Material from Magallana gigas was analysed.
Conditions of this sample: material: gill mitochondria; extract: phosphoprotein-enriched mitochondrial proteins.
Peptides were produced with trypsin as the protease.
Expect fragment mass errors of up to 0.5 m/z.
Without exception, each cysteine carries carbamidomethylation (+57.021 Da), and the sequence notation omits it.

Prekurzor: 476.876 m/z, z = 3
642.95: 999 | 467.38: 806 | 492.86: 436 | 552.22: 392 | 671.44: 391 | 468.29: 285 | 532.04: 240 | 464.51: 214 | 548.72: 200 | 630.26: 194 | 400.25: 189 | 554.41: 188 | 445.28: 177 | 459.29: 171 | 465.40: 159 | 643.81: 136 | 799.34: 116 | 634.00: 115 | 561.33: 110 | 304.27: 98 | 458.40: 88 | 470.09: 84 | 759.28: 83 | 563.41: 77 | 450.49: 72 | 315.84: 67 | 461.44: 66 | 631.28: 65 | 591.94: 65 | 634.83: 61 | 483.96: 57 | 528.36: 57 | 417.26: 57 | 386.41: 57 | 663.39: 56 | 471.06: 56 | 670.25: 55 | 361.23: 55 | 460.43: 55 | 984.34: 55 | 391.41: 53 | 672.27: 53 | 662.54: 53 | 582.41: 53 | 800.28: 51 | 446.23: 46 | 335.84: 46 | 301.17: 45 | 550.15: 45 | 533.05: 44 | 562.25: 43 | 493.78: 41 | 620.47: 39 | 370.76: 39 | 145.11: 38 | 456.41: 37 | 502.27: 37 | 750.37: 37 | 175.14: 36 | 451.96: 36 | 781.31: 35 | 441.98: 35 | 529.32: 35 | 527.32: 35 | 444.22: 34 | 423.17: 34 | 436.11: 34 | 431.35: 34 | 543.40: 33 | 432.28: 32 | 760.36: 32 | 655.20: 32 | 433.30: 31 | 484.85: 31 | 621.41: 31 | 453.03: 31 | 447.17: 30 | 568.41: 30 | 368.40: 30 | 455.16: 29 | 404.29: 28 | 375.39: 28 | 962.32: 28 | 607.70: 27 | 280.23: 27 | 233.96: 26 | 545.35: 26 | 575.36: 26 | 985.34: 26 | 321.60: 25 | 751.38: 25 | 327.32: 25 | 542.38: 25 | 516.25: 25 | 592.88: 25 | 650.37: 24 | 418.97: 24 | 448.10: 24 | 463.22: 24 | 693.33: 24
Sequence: SGYHPQEYYER
Estimated probability: 99%
Formula: C64H85N17O21 | Monoisotopic mass: 1427.6106 Da | Explained intensity: 55% | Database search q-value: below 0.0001 | Observed mass: 1427.606 Da | Residues whose order the peaks leave open: none
Explained peaks: 145.11 = b2, 175.14 = y1, 304.27 = y2, 400.25 = b7^2, 445.28 = b4, 446.23 = b4 iso1, 467.38 = y3, 468.29 = y3 iso1, 492.86 = y7^2, 542.38 = b5, 552.22 = y8-H2O^2, 554.41 = b9-H2O^2, 561.33 = y8^2, 630.26 = y4, 631.28 = y4 iso1, 634.00 = y9-H2O^2, 642.95 = y9^2, 670.25 = b6, 671.44 = y10^2, 759.28 = y5, 760.36 = y5 iso1, 799.34 = b7, 800.28 = b7 iso1